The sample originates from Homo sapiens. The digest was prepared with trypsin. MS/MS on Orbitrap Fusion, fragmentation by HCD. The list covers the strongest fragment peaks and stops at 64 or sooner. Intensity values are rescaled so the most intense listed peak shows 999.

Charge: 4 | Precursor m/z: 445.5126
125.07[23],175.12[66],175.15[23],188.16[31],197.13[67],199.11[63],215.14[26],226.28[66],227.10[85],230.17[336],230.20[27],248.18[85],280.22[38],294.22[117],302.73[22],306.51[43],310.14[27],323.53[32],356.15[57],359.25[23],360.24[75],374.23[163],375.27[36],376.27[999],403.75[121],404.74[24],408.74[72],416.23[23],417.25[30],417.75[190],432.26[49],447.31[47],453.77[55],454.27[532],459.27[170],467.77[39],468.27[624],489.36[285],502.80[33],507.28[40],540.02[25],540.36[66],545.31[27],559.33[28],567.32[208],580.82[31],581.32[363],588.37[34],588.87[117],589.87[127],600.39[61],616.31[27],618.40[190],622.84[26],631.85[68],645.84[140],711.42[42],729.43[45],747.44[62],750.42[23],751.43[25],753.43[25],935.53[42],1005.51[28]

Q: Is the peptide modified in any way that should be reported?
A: Yes: a TMT 6/10/11-plex tag on the N-terminus, a TMT 6/10/11-plex tag on K1, carbamidomethylation on C2 and a TMT 6/10/11-plex tag on K9.

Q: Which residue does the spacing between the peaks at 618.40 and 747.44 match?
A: The residue matching the gap of 129.04 is glutamate (E), residue mass 129.04.

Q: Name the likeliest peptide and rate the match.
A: [+229.1629]-K[+229.1629]C[+57.0215]STPEEIK[+229.1629]
Chance of being right: 99%

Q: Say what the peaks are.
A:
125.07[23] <?>,175.12[66] <?>,175.15[23] <?>,188.16[31] <?>,197.13[67] <?>,199.11[63] <TP internal>,215.14[26] <?>,226.28[66] <?>,227.10[85] <PE internal>,230.17[336] <cleaved tag>,230.20[27] <?>,248.18[85] <?>,280.22[38] <?>,294.22[117] <b1(2+)>,302.73[22] <?>,306.51[43] <?>,310.14[27] <?>,323.53[32] <?>,356.15[57] <PEE internal>,359.25[23] <?>,360.24[75] <?>,374.23[163] <b2(2+)>,375.27[36] <?>,376.27[999] <y1>,403.75[121] <?>,404.74[24] <?>,408.74[72] <b3-18(2+)>,416.23[23] <?>,417.25[30] <?>,417.75[190] <b3(2+)>,432.26[49] <?>,447.31[47] <?>,453.77[55] <?>,454.27[532] <?>,459.27[170] <b4-18(2+)>,467.77[39] <?>,468.27[624] <b4(2+)>,489.36[285] <y2>,502.80[33] <?>,507.28[40] <?>,540.02[25] <?>,540.36[66] <?>,545.31[27] <?>,559.33[28] <?>,567.32[208] <?>,580.82[31] <?>,581.32[363] <b6(2+)>,588.37[34] <?>,588.87[117] <?>,589.87[127] <?>,600.39[61] <y3-18>,616.31[27] <?>,618.40[190] <y3>,622.84[26] <?>,631.85[68] <?>,645.84[140] <b7(2+)>,711.42[42] <?>,729.43[45] <y4-18>,747.44[62] <y4>,750.42[23] <?>,751.43[25] <?>,753.43[25] <?>,935.53[42] <b4>,1005.51[28] <?>